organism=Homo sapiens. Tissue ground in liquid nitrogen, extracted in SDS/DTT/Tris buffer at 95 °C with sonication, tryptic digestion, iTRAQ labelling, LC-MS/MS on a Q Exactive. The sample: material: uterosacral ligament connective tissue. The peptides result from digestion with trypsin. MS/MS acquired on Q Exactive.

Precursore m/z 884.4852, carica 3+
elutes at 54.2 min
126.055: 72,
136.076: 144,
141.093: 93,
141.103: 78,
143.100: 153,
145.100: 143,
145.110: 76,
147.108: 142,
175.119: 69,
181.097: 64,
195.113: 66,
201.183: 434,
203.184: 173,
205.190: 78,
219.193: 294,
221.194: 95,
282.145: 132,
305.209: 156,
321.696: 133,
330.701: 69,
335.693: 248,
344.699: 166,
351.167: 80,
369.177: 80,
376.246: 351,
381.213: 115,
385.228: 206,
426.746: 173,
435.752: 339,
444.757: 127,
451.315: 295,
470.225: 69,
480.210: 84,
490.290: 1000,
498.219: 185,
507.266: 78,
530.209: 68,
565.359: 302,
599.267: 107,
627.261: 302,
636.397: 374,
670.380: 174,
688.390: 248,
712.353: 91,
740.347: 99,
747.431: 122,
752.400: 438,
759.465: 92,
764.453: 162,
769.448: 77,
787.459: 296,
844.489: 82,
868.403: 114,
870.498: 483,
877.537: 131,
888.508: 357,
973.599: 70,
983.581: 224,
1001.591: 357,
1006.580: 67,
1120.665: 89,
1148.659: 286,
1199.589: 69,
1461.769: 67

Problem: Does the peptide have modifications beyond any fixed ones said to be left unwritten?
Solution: The answer is yes: an iTRAQ 8-plex tag on the N-terminus and an iTRAQ 8-plex tag on K19.

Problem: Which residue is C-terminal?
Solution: Lysine, K.

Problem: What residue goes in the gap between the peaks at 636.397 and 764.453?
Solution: Gap of 128.056 observed, consistent with residue mass 128.059 for glutamine (Q).

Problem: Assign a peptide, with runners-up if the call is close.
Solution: [+304.2054]-ANPTVTLFPPSSEELQANK[+304.2054]
How sure: 0.99

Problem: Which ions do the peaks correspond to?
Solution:
195.11 internal-PP
282.15 internal-PPS
305.21 cleaved tag
369.18 internal-PPSS
376.25 b1
451.32 y1
490.29 b2
498.22 internal-PPSSE
530.21 internal-PSSEE
565.36 y2
627.26 internal-PPSSEE
636.40 y3
670.38 b4-H2O
688.39 b4
747.43 y4-NH3
752.40 y11²⁺
759.47 a5
764.45 y4
769.45 b5-H2O
787.46 b5
870.50 b6-H2O
877.54 y5
888.51 b6
973.60 a7
983.58 b7-H2O
1001.59 b7
1006.58 y6
1120.67 a8
1148.66 b8

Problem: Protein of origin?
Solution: Immunoglobulin lambda-1 light chain (P0DOX8), residues 115 to 133; it is shared, with other genes numbering 2.

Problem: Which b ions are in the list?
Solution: b1, b2, b4, b5, b6, b7 and b8.

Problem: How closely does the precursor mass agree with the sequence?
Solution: The error is -3.4 ppm, given a calculated m/z of 884.4882.

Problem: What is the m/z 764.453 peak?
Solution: m/z 764.453, ion y4, the last 4 residues (QANK), charge 1+.